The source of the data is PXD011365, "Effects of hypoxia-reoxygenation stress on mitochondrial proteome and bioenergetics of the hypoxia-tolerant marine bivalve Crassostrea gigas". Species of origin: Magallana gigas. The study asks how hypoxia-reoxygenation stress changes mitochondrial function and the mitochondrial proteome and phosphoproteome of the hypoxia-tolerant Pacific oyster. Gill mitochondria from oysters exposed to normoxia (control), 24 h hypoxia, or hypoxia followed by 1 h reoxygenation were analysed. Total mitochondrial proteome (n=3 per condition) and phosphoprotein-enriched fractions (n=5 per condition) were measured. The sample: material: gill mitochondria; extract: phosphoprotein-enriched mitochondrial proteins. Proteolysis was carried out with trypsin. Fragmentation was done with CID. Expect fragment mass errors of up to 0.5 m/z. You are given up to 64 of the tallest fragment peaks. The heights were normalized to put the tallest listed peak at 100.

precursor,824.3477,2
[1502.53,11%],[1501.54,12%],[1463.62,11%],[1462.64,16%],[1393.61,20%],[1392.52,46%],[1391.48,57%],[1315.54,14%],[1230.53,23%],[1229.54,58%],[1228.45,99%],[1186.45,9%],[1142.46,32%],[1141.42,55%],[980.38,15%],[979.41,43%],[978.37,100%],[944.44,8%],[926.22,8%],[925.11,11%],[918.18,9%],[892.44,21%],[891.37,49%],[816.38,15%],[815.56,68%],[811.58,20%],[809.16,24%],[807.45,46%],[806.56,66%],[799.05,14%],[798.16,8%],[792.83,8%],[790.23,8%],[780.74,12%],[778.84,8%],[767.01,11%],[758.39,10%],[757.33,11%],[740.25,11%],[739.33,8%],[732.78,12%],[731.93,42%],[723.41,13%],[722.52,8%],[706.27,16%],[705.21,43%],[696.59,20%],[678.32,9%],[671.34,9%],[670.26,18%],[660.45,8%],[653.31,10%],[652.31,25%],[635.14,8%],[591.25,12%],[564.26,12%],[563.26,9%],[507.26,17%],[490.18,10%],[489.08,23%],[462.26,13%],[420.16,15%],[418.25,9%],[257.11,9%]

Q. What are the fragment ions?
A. y4 at 462.26; y5 +E at 591.25; y6 +N at 705.21; y7 +W at 891.37; y8 +S at 978.37; y9 +Y at 1141.42; y10 +S at 1228.45; y11 +Y at 1391.48; y12 +A at 1462.64; y12(2+) at 731.93; b3 +NAA at 257.11; b4 +Y at 420.16; b5 +S at 507.26; b6 +Y at 670.26; b7 +S at 757.33; b10 +WNE at 1186.45; b11 +E at 1315.54; b13 +GE at 1501.54; b5-H2O at 489.08; b6-H2O at 652.31; b7-H2O at 739.33; b7-NH3 at 740.25; p-H2O(2+) at 815.56; b6 13C at 671.34; y6 13C at 706.27; y7 13C at 892.44; y8 13C at 979.41; y9 13C at 1142.46; y10 13C at 1229.54; y11 13C at 1392.52; y12 13C at 1463.62; b13 13C at 1502.53

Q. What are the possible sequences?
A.
- NAAYSYSWNEEGEK [firm]